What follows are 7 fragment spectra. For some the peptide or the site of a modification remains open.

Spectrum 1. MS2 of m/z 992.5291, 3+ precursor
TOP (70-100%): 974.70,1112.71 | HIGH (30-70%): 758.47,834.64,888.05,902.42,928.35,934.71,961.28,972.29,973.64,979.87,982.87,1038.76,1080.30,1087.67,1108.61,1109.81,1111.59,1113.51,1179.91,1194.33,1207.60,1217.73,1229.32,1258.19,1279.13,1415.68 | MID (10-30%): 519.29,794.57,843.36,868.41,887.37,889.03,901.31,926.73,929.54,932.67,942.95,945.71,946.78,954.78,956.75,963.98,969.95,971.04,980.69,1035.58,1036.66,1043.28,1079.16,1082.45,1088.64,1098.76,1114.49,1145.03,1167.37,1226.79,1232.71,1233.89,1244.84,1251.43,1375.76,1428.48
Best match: IEGVYPVGPPVPAVGGNEGVGEVIAVSEGVK - weak, 60% / none of these - weak, 40%
Annotation: [(1229.32, "b26++"), (1179.91, "b25++"), (934.71, "y20++"), (1108.61, "b11"), (758.47, "b7"), (1087.67, "y11"), (1207.60, "y26++"), (1415.68, "b30++"), (973.64, "b21++"), (1088.64, "y11 isotope"), (519.29, "y5"), (1375.76, "b14"), (1226.79, "y13-NH3")]

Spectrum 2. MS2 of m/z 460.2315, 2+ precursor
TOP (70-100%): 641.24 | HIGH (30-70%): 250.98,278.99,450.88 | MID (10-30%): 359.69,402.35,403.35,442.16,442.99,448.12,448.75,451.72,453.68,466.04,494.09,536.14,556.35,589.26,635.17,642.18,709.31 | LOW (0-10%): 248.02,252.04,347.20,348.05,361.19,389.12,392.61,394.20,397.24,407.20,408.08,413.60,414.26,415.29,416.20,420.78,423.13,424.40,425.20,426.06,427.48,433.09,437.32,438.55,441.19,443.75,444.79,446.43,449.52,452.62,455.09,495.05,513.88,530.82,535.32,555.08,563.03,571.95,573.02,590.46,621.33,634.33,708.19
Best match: DYFFVTK - strong, 95%
Annotation: [(641.24, "y5"), (250.98, "a2"), (450.88, "precursor-H2O++"), (278.99, "b2"), (642.18, "y5 isotope"), (494.09, "y4"), (426.06, "b3"), (347.20, "y3"), (573.02, "b4"), (408.08, "b3-H2O"), (555.08, "b4-H2O"), (248.02, "y2"), (495.05, "y4 isotope")]

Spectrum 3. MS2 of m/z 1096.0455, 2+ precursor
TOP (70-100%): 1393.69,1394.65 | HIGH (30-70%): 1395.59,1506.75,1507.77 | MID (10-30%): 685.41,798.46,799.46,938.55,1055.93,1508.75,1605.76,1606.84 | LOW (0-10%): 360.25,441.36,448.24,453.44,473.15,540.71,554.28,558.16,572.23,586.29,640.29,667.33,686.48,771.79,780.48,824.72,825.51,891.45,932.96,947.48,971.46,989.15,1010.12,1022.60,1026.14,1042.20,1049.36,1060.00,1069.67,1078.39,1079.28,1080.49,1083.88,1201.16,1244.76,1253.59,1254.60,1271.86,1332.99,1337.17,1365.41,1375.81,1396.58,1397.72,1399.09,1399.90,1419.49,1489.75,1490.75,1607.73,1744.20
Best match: DEDLLVLPTDAALFDDPGFK - strong, 90%
Annotation: [(1393.69, "y13"), (1394.65, "y13 isotope"), (1507.77, "y14 isotope"), (1506.75, "y14"), (798.46, "b7"), (685.41, "b6"), (1605.76, "y15"), (1606.84, "y15 isotope"), (938.55, "y8"), (799.46, "b7 isotope"), (448.24, "y4"), (586.29, "b5"), (686.48, "b6 isotope"), (667.33, "b6-H2O"), (1375.81, "y13-H2O"), (1253.59, "b12"), (1254.60, "b12 isotope"), (540.71, "y10++"), (360.25, "b3"), (1489.75, "y14-NH3"), (473.15, "b4"), (780.48, "b7-H2O")]

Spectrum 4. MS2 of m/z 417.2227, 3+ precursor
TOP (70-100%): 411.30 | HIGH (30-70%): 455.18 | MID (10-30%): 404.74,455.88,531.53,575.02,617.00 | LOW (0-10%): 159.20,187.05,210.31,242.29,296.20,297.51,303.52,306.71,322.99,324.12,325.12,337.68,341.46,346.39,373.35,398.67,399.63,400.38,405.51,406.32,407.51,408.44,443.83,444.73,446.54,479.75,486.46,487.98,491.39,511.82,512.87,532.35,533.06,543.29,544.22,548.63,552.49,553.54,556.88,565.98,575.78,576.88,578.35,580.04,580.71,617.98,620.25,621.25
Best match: QVIPAEEHAQK - very strong, 99%
Annotation: [(411.30, "precursor-H2O+++"), (455.18, "y8++"), (511.82, "y9++"), (324.12, "b3-NH3"), (543.29, "b10-H2O++"), (306.71, "y5++")]

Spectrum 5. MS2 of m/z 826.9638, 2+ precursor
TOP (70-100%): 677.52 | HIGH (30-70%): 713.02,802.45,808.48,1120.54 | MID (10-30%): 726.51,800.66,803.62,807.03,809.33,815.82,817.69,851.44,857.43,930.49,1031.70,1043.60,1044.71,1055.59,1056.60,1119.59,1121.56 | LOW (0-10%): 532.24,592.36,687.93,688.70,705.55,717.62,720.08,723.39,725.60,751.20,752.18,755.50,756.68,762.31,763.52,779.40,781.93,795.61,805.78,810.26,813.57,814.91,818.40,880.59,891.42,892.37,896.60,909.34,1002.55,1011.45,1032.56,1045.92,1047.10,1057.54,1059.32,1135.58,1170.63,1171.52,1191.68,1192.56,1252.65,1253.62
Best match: IDAPGGVLQPLTLGSSK - strong, 90%
Annotation: [(677.52, "y14++"), (802.45, "y8"), (713.02, "y15++"), (1043.60, "y10"), (930.49, "y9"), (851.44, "b9"), (803.62, "y8 isotope"), (1044.71, "y10 isotope"), (723.39, "b8")]

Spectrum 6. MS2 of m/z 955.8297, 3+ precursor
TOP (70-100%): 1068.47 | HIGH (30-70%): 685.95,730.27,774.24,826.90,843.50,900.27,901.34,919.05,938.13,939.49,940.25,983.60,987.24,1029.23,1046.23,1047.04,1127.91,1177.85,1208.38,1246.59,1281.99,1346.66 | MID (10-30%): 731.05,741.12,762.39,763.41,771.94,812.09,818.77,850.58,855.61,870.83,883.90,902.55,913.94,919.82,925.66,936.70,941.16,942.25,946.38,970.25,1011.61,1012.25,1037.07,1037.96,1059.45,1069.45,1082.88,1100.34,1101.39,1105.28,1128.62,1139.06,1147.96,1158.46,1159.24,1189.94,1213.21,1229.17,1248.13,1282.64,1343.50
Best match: STHSVVYPASPSPGGVIELSGIDQIAQR - very strong, 99%
Annotation: [(1068.47, "b22++"), (1246.59, "b25++"), (940.25, "b19++"), (900.27, "y8"), (1281.99, "b26++"), (826.90, "y16++"), (987.24, "y9"), (1046.23, "y21++"), (919.05, "y18++"), (1346.66, "b27++"), (1029.23, "b10"), (1177.85, "y23++"), (901.34, "y8 isotope"), (843.50, "y7"), (774.24, "b7"), (1127.91, "y22++"), (730.27, "y6"), (983.60, "b20++"), (818.77, "b17++"), (1189.94, "b24++"), (762.39, "b16++"), (1100.34, "y10")]

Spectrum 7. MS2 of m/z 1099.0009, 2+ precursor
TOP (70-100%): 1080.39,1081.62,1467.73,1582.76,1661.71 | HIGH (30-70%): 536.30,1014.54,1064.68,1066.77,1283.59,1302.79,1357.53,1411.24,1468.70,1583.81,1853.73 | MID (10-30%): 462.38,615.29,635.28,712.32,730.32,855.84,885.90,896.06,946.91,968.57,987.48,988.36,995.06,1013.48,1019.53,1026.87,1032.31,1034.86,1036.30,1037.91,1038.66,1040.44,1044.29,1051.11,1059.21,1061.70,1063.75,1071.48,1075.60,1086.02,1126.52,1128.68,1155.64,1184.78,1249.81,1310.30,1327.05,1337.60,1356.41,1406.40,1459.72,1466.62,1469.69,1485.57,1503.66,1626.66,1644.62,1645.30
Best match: TNQDGVDPDEIYSQVPYEK - strong, 90%
Annotation: [(1467.73, "y12"), (1661.71, "b15"), (1582.76, "y13"), (536.30, "y4"), (1583.81, "y13 isotope"), (1468.70, "y12 isotope"), (1853.73, "y16"), (730.32, "b7"), (1013.48, "y8"), (1126.52, "y9"), (635.28, "y5"), (615.29, "b6"), (1071.48, "b10"), (1644.62, "b15-NH3"), (712.32, "b7-H2O")]

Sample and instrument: The sample analysed here came from Ceratopteris richardii. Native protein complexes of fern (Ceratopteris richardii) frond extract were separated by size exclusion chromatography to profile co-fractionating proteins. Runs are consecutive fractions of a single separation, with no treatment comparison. The peptides result from digestion with trypsin. Data were collected on Orbitrap Fusion. MS2 resolution: low (0.5 m/z tolerance).